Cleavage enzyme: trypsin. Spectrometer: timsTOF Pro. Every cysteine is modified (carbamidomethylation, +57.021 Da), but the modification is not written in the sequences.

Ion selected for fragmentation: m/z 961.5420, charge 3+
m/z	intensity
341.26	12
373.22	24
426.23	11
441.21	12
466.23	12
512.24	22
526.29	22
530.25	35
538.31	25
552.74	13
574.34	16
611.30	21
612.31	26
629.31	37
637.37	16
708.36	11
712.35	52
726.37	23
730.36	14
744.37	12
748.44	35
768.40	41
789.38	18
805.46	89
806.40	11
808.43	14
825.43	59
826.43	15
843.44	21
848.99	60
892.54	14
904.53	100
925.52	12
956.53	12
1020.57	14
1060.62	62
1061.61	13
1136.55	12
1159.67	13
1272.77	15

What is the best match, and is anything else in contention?
ETVEAVTIIETPPMVIVGVVGYIVTPR
Reliability: near certain, 99%

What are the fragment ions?
373.22,y3
441.21,b4-H2O
512.24,b5-H2O
530.25,b5
538.31,int. PPMVI
611.30,b6-H2O
629.31,b6
712.35,b7-H2O
730.36,b7
748.44,y6
805.46,y7
825.43,b8-H2O
843.44,b8
848.99,y16++
904.53,y8
956.53,b9
1020.57,y19++
1060.62,y10
1159.67,y11
1272.77,y12